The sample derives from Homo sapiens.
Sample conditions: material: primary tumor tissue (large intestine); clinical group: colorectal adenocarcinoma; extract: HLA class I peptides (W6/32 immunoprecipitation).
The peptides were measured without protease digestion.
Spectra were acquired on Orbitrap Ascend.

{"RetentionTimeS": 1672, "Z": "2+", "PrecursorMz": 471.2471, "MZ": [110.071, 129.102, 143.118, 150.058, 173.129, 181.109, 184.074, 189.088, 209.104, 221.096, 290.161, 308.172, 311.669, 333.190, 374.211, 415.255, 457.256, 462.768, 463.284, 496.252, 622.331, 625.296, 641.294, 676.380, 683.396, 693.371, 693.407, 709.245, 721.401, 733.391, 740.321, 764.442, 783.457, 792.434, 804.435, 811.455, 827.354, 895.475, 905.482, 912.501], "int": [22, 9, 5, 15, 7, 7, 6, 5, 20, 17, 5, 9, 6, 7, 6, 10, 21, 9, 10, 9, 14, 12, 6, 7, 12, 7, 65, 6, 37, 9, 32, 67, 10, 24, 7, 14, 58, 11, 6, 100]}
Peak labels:
y1+ +M	150.06
y2+ +A	221.10
y7+	733.39
y8+ +A	804.44
b2+ +HA	209.10
b3+ +V	308.17
b6+ +KDA	622.33
b6++	311.67
b7+ +V	721.40
b8+ +A	792.43
b3-H2O+	290.16
a2+	181.11
a7+	693.41
a8+	764.44
immonium H	110.07
Suggested sequence: HAVKDAVAM 0.99
Modified residues: none
Molecular formula: C40H68N12O12S
Theoretical neutral mass: 940.4800 Da
Precursor error: -0.4 ppm
Measured neutral mass: 940.480 Da